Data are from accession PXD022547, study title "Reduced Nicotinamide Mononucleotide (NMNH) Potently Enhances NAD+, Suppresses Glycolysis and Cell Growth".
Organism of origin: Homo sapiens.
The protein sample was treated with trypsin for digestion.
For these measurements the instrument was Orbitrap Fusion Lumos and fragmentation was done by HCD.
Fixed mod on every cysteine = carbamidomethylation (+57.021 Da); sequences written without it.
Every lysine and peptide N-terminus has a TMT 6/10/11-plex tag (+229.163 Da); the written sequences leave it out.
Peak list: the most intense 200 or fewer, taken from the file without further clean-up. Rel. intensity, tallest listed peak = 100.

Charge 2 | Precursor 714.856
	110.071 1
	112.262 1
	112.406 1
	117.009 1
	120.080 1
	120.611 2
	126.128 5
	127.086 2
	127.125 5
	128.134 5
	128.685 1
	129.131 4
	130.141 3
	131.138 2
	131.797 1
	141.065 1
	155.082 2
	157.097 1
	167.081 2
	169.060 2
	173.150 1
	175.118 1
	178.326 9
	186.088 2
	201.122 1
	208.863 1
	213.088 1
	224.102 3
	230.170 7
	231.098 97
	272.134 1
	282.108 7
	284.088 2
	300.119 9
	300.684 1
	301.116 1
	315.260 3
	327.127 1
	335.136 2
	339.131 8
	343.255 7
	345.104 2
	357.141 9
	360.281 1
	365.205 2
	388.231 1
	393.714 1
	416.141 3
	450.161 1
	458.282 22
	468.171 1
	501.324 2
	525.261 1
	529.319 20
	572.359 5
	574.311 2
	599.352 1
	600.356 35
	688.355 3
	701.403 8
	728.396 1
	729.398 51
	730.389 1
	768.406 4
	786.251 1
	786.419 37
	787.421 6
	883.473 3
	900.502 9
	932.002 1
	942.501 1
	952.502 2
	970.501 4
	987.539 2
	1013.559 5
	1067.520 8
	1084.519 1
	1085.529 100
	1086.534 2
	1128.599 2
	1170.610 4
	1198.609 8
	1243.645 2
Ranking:
  IDAAEGPSDIPD, 99%
Modified residues: only the fixed ones; Chemical formula: C58[13C]4H98N13[15N]O24; Calculated monoisotopic mass: 1427.6983 Da; Intensity explained: 84%; Bond coverage: 10 of 11; Species: Homo sapiens; Measured neutral mass: 1427.697 Da; Order taken from the database: P11-D12
Matched peaks:
- reporter, 126.128
- internal GP-28, 127.086
- reporter, 127.125
- reporter, 128.134
- reporter, 129.131
- reporter, 130.141
- reporter, 131.138
- internal GP, 155.082
- y2-18, 213.088
- intact tag, 230.170
- y2, 231.098
- internal PSD-18, 282.108
- internal PSD, 300.119
- a1, 315.260
- b1, 343.255
- internal GPSD, 357.141
- b2, 458.282
- a3, 501.324
- b3, 529.319
- a4, 572.359
- b4, 600.356
- a5, 701.403
- b5, 729.398
- b6-18, 768.406
- b6, 786.419
- b6 isotope, 787.421
- b7, 883.473
- b8-18, 952.502
- b8, 970.501
- b9-18, 1067.520
- b9, 1085.529
- b9 isotope, 1086.534
- b10, 1198.609